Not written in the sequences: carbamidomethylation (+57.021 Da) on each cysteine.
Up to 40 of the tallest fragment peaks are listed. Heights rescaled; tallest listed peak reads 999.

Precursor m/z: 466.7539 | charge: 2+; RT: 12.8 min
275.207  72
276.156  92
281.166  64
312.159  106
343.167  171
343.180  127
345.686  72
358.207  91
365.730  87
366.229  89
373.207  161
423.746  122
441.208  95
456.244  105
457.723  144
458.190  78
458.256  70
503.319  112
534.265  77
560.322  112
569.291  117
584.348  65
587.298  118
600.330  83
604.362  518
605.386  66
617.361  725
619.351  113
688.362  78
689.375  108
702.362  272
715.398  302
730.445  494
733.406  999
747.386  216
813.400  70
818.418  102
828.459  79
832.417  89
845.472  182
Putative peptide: SDLNDLKK
Assignment confidence: secure, 99%
Formula: C39H69N11O15 | Share of listed intensity explained: 28% | Cleavages seen: 5 of 7 | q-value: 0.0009 | Residues whose order the peaks leave open: D5-L6
Peak annotations:
ion	m/z
y2	275.207
y4	503.319
y5	617.361
y6	730.445
y6^2	365.730
y7	845.472
y5-NH3	600.330
internal LNDL	456.244
internal DLND	458.190

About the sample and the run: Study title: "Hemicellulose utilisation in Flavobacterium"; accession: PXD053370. The sample comes from Flavobacterium sp. F52. Experimental condition: strain: DSM2064 (UW101); material: whole cells; medium: minimal A medium with xyloglucan. Digestion was done with trypsin. The mass spectrometer used for acquisition was Orbitrap Fusion.